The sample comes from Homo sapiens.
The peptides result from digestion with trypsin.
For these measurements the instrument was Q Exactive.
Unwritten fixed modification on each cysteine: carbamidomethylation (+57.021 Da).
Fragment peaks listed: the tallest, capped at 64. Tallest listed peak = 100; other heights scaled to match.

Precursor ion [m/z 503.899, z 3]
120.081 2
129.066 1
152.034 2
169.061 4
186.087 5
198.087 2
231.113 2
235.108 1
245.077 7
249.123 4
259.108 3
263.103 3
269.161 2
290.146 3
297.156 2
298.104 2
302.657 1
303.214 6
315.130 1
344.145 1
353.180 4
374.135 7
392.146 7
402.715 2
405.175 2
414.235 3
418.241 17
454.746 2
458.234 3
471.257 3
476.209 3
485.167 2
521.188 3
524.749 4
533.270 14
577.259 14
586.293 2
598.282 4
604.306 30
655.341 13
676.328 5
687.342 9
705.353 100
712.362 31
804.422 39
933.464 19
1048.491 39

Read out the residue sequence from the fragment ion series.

At charge 3+, a precursor m/z of 503.899 gives a neutral mass of 1508.675 Da.

Here is the y series, read from the C-terminus and starting from water plus a proton (19.018):
y2 303.214: +284.196 = a gap consistent with K + R
y3 418.241: +115.027 = D
y4 533.270: +115.029 = D
y5 604.306: +71.036 = A
y6 705.353: +101.047 = T
y7 804.422: +99.069 = V
y8 933.464: +129.042 = E
y9 1048.491: +115.027 = D
Gap from the last y ion to MH+: 461.19 = unidentified residues

b series from the N-terminal end, starting value H+ (1.007):
b2 186.087: +185.080 = a gap consistent with A + N, or G + Q
b3 315.130: +129.043 = E

The complement of y 1048.491 lies 147.07 from b 315.130: F

What the steps support is [gap 185.080]EFDEVTADD[gap 284.196]; they leave the rest open.

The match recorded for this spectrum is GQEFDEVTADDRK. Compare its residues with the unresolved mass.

GQ weighs 185.080, for the gap of 185.080.
RK weighs 284.196, for the gap of 284.196.
The peptide's calculated mass is 1508.674 Da.

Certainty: very high
Peak assignments: 120.081 [F immonium] | 169.061 [b2-NH3+] | 186.087 [b2+] | 235.108 [FD-CO internal] | 245.077 [DE internal] | 263.103 [FD internal] | 298.104 [b3-NH3+] | 302.657 [y5++] | 303.214 [y2+] | 315.130 [b3+] | 344.145 [DEV internal] | 353.180 [y6++] | 374.135 [EFD-H2O internal] | 392.146 [EFD internal] | 402.715 [y7++] | 405.175 [QEF internal] | 418.241 [y3+] | 458.234 [y8-H2O++] | 521.188 [EFDE internal] | 524.749 [y9++] | 533.270 [y4+] | 586.293 [y5-H2O+] | 598.282 [y10++] | 604.306 [y5+] | 687.342 [y6-H2O+] | 705.353 [y6+] | 804.422 [y7+] | 933.464 [y8+] | 1048.491 [y9+]